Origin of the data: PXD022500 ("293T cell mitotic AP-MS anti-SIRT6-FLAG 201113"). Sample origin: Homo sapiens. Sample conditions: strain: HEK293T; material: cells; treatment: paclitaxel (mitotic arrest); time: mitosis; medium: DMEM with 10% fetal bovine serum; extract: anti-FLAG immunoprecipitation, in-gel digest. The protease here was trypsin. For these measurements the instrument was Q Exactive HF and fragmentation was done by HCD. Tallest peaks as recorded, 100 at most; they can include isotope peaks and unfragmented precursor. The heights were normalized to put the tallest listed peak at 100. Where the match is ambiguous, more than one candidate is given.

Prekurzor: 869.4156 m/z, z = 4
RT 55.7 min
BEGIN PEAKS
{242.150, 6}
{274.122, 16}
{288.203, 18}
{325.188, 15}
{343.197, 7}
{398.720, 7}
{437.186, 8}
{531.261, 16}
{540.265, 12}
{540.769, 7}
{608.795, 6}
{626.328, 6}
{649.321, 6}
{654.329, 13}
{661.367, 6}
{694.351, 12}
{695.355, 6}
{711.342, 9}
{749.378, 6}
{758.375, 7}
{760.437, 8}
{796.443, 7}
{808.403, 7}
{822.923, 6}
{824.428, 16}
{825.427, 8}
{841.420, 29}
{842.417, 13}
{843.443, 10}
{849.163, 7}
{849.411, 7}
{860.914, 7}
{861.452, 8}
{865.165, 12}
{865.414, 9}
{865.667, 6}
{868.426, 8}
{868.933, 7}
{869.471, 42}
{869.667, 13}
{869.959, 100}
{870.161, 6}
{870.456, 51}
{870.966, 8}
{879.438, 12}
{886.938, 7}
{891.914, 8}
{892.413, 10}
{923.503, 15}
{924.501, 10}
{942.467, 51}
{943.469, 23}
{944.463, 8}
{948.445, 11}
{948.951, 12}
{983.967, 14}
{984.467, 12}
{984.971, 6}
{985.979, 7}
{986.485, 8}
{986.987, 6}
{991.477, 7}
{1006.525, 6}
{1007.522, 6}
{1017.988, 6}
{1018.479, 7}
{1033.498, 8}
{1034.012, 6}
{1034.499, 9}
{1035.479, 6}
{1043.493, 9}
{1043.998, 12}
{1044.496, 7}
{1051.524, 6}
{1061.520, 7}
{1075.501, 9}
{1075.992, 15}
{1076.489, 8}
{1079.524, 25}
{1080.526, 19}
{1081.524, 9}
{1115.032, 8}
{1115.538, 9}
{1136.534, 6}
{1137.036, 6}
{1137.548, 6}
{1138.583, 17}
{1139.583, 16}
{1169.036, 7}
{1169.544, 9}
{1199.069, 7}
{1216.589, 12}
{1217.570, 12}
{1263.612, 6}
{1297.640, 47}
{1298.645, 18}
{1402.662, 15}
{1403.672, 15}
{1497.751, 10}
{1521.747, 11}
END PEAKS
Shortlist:
1. YPIEHGIITNWDDM[+15.9949]EKIWHHTFYNELR picked at isotope +1 (90%)
PTMs: oxidation on M14; Chemical formula: C160H225N41O45S; Calculated monoisotopic mass: 3472.6299 Da; Intensity explained: 39%; Bonds covered: 13 of 26; Order taken from the database: Y1-I8, T9-N10, D13-M14, E15-K16, Y23-E25, L26-R27
Fragment assignments: 288.20: y2, 531.26: y8-H2O^2+, 540.27: y8^2+, 540.77: y8^2+ M+1, 608.80: y9^2+, 654.33: b11-NH3^2+, 694.35: y5, 695.36: y5 M+1, 711.34: b12-H2O^2+, 749.38: y11-H2O^2+, 758.38: y11^2+, 841.42: y6, 842.42: y6 M+1, 886.94: y13^2+, 923.50: b8, 924.50: b8 M+1, 942.47: y7, 943.47: y7 M+1, 985.98: y15-CH4SO^2+, 986.49: y15-CH4SO^2+ M+1, 986.99: y15-CH4SO^2+ M+2, 1006.53: b9-H2O, 1007.52: b9-H2O M+1, 1017.99: y15^2+, 1043.49: y16-CH4SO^2+, 1044.00: y16-CH4SO^2+ M+1, 1044.50: y16-CH4SO^2+ M+2, 1061.52: y8-H2O, 1075.50: y16^2+, 1079.52: y8, 1080.53: y8 M+1, 1081.52: y8 M+2, 1138.58: b10, 1139.58: b10 M+1, 1216.59: y9, 1402.66: y10, 1403.67: y10 M+1, 1497.75: y11-H2O